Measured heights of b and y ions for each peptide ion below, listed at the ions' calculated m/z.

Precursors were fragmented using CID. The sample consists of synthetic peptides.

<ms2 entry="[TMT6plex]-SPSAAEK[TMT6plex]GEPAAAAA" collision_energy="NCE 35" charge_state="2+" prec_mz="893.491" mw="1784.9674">
<m_z>317.202 471.256 501.287 565.335 572.324 593.845 643.361 658.367 706.893 735.393 742.411 772.404 777.930 813.449 848.967 1014.578 1129.662 1143.621 1186.683 1214.658 1285.695 1315.726 1469.780</m_z>
<int>6 5 2 6 3 6 4 61 8 4 43 10 75 100 75 8 4 3 2 4 2 19 13</int>
<ion>"b1" "y6" "b3" "b7++" "b4" "b8++" "b5" "b9++" "b10++" "y14++" "b11++" "b6" "b12++" "b13++" "b14++" "y9" "b7" "y10" "b8" "y11" "y12" "b9" "y14"</ion>
</ms2>

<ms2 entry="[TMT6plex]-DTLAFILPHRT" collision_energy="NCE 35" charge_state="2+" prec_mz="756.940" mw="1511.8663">
<m_z>276.167 345.197 413.226 446.245 477.780 510.278 534.322 559.329 584.846 619.361 623.362 630.366 697.411 736.446 777.434 883.515 890.518 954.552 1003.603 1067.636 1168.684 1237.714</m_z>
<int>2 15 1 9 8 20 21 11 2 4 18 18 100 25 20 13 35 20 35 8 14 3</int>
<ion>"y2" "b1" "y3" "b2" "y8++" "y4" "y9++" "b3" "y10++" "b9++" "y5" "b4" "b10++" "y6" "b5" "y7" "b6" "y8" "b7" "y9" "y10" "b9"</ion>
</ms2>

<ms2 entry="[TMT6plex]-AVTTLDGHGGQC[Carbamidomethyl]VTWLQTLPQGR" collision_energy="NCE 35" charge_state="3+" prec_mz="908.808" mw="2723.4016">
<m_z>285.672 301.207 360.199 400.276 457.252 501.323 512.785 541.296 549.806 570.336 600.330 602.371 633.836 649.864 671.383 713.851 715.455 729.880 763.385 793.909 799.442 813.909 822.420 830.482 850.930 887.504 912.526 919.460 947.971 963.491 1005.484 1024.562 1027.520 1062.026 1078.044 1081.584 1098.605 1112.550 1134.586 1138.605 1163.074 1183.112 1199.653 1212.608 1247.141 1266.664 1275.652 1298.722 1458.752 1525.763 1586.811 1626.811 1643.832 1700.854</m_z>
<int>2 8 4 12 79 6 13 10 4 35 8 15 31 13 37 29 19 21 48 17 54 38 10 88 23 100 8 6 38 40 8 21 23 2 33 8 42 17 35 12 8 13 40 12 13 4 33 21 12 4 8 2 12 10</int>
<ion>"y5++" "b1" "y3" "b2" "y4" "b3" "b8++" "b9++" "y9++" "y5" "y10++" "b4" "b11++" "y11++" "y6" "b12++" "b5" "y12++" "b13++" "y13++" "y7" "b14++" "y14++" "b6" "y15++" "b7" "y8" "y16++" "y17++" "b16++" "y18++" "b8" "b17++" "y19++" "b18++" "b9" "y9" "y20++" "b19++" "b10" "y21++" "b20++" "y10" "y22++" "b21++" "b11" "b22++" "y11" "y12" "b13" "y13" "b14" "y14" "y15"</ion>
</ms2>

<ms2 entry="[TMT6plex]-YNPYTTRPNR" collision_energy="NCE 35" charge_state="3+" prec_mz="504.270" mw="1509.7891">
<m_z>175.119 271.662 289.162 322.185 372.709 386.215 393.234 454.241 507.276 542.316 559.789 563.298 604.329 611.825 643.363 668.846 744.411 767.393 868.440 969.488</m_z>
<int>26 3 3 5 5 29 23 1 34 2 15 23 2 2 1 100 2 11 5 2</int>
<ion>"y1" "y4++" "y2" "y5++" "y6++" "y3" "b1" "y7++" "b2" "y4" "y9++" "b7++" "b3" "b8++" "y5" "b9++" "y6" "b4" "b5" "b6"</ion>
</ms2>

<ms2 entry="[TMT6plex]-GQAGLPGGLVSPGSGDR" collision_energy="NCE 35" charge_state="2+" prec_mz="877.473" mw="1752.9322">
<m_z>287.192 387.691 415.250 486.287 491.221 543.309 588.274 656.393 675.306 753.446 774.374 810.467 867.489 887.458 944.480 980.573 1001.501 1079.641 1098.554 1166.673 1211.638 1268.659 1339.696 1407.779 1467.755 1579.828</m_z>
<int>3 4 12 12 2 42 17 62 15 2 6 4 2 2 4 10 4 18 100 19 4 15 9 1 2 15</int>
<ion>"b1" "y8++" "b2" "b3" "y5" "b4" "y6" "b5" "y7" "b6" "y8" "b7" "b8" "y9" "y10" "b9" "y11" "b10" "y12" "b11" "y13" "y14" "y15" "b14" "y16" "b16"</ion>
</ms2>

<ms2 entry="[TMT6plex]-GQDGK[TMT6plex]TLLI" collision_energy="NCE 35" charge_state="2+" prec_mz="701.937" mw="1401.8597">
<m_z>287.192 415.250 459.318 472.782 523.306 530.277 558.845 579.848 587.299 636.390 816.576 873.597 988.624 1116.683</m_z>
<int>2 4 1 8 9 65 2 66 2 100 1 51 4 2</int>
<ion>"b1" "b2" "y4" "b5++" "b6++" "b3" "y8++" "b7++" "b4" "b8++" "y5" "y6" "y7" "y8"</ion>
</ms2>

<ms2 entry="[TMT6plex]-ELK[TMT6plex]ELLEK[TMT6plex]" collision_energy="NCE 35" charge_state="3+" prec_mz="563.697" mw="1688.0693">
<m_z>188.642 359.213 376.276 415.281 472.297 479.802 505.318 536.344 592.886 609.397 618.402 657.408 665.939 731.486 829.555 860.529 958.597 1071.681 1184.766 1313.808</m_z>
<int>2 18 30 21 9 100 36 75 52 21 41 50 32 36 1 11 3 3 3 2</int>
<ion>"y1++" "b1" "y1" "b3++" "b2" "b4++" "y2" "b5++" "b6++" "y6++" "y3" "b7++" "y7++" "y4" "b3" "y5" "b4" "b5" "b6" "b7"</ion>
</ms2>

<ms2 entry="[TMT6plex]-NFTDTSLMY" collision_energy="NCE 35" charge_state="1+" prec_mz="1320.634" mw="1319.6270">
<m_z>491.282 592.329 707.356 808.404 895.436 1008.520 1139.560</m_z>
<int>6 7 62 19 40 75 100</int>
<ion>"b2" "b3" "b4" "b5" "b6" "b7" "b8"</ion>
</ms2>

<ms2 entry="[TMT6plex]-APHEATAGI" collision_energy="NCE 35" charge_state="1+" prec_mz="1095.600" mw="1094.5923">
<m_z>535.319 561.288 664.362 698.347 735.399 795.400 836.446 907.484 964.505</m_z>
<int>15 3 63 5 44 100 45 72 37</int>
<ion>"b3" "y6" "b4" "y7" "b5" "y8" "b6" "b7" "b8"</ion>
</ms2>

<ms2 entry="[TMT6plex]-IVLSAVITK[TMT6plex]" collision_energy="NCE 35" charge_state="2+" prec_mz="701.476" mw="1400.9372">
<m_z>343.254 376.276 442.323 477.323 480.818 530.352 555.407 590.407 642.439 689.476 713.476 760.513 812.544 847.545 925.628 960.629 1026.676 1059.698</m_z>
<int>57 100 27 23 3 7 27 30 23 23 13 17 27 27 17 27 33 40</int>
<ion>"b1" "y1" "b2" "y2" "y7++" "y8++" "b3" "y3" "b4" "y4" "b5" "y5" "b6" "y6" "b7" "y7" "b8" "y8"</ion>
</ms2>

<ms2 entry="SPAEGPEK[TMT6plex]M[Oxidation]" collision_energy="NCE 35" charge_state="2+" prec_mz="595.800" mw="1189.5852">
<m_z>185.092 256.129 375.207 385.172 403.718 442.193 468.239 503.757 513.277 523.311 539.246 552.284 652.354 668.289 749.406 806.428 935.471 1006.508 1025.547</m_z>
<int>4 15 15 35 22 19 15 19 96 19 3 26 3 6 56 100 18 12 16</int>
<ion>"b2" "b3" "y4++" "b4" "y5++" "b5" "y6++" "y7++" "b8++" "y2" "b6" "y8++" "y3" "b7" "y4" "y5" "y6" "y7" "b8"</ion>
</ms2>

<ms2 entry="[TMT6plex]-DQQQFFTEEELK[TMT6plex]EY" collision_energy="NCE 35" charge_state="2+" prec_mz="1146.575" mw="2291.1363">
<m_z>345.197 473.256 601.314 668.382 708.858 729.373 781.466 782.393 846.422 876.441 910.508 974.481 991.517 1023.510 1039.551 1056.038 1124.557 1168.594 1253.600 1269.641 1382.643 1416.710 1511.685 1563.778 1624.769 1691.837 1819.895 1947.954</m_z>
<int>12 14 10 22 2 35 18 10 4 29 27 6 75 33 24 100 37 10 20 20 20 27 16 18 10 4 2 6</int>
<ion>"b1" "b2" "b3" "y3" "y9++" "b4" "y4" "y10++" "y11++" "b5" "y5" "y13++" "b12++" "b6" "y6" "b13++" "b7" "y7" "b8" "y8" "b9" "y9" "b10" "y10" "b11" "y11" "y12" "y13"</ion>
</ms2>